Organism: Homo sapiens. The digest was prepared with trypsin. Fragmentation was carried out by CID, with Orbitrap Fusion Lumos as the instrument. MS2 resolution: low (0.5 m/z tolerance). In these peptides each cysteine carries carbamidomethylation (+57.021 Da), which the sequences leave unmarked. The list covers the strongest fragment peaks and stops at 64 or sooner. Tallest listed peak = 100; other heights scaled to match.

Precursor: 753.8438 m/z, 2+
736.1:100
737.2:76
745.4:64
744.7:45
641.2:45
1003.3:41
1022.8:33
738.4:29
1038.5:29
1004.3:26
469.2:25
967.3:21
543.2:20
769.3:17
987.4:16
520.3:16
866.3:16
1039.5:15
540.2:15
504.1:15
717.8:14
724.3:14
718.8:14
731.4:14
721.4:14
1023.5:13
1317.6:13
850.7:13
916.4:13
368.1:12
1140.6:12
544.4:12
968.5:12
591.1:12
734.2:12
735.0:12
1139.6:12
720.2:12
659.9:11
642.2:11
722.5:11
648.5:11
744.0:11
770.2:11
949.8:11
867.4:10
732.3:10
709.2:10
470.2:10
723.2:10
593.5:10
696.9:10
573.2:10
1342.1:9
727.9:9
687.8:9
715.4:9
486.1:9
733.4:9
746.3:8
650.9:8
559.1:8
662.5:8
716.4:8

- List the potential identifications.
  ENLFSFQTATTTM[Oxidation]
Posterior probability: 99%

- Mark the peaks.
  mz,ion
368.1,y3
469.2,y4
540.2,y5
641.2,y6
769.3,y7
916.4,y8
1003.3,y9
504.1,b4
591.1,b5
738.4,b6
866.3,b7
967.3,b8
1038.5,b9
1139.6,b10
486.1,b4-H2O
573.2,b5-H2O
744.7,p-H2O^2
470.2,y4 M+1
642.2,y6 M+1
770.2,y7 M+1
867.4,b7 M+1
968.5,b8 M+1
1004.3,y9 M+1
1039.5,b9 M+1

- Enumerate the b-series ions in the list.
  b4, b5, b6, b7, b8, b9 and b10.

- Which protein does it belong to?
  NMDA receptor synaptonuclear signaling and neuronal migration factor (NSMF, Q6X4W1), residues 221 to 233.

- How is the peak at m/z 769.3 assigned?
  Identity of m/z 769.3: y7 - the last 7 residues (QTATTTM), charge 1+.

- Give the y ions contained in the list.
  y3, y4, y5, y6, y7, y8 and y9.